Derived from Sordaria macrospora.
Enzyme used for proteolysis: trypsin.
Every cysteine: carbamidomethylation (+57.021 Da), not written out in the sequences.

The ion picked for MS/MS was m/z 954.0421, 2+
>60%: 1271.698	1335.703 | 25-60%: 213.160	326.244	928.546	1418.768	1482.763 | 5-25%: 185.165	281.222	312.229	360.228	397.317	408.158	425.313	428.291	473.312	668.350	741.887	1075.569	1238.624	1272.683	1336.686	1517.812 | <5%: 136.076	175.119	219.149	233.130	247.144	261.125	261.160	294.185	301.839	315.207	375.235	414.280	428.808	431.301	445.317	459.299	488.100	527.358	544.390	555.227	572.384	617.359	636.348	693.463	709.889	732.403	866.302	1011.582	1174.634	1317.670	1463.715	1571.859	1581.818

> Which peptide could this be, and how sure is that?
LVLVFPYM(ox)PLTLESLR (confident)

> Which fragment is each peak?
1271.698: y11-64, 1335.703: y11, 213.160: b2, 326.244: b3, 928.546: y8, 1418.768: y12-64, 1482.763: y12, 360.228: internal LVF, 185.165: a2, 425.313: b4, 668.350: y11^2, 397.317: a4, 408.158: internal PYM(ox), 741.887: y12^2, 1075.569: y9, 1238.624: y10, 312.229: internal VLV, 1011.582: y9-64, 459.299: internal VLVF, 233.130: internal PY-28, 1581.818: y13, 261.125: internal PY, 555.227: internal FPYM(ox), 136.076: immonium Y, 375.235: y3, 617.359: y5, 219.149: internal VF-28, 1317.670: y11-18, 247.144: internal VF, 709.889: y12-64^2, 572.384: b5, 175.119: y1

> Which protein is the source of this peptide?
cyclin-dependent kinase (SMACR_08955, A0A8S8ZAL3), residues 164 to 179.

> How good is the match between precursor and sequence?
The calculated m/z is 954.0392, so the error is +3.1 ppm.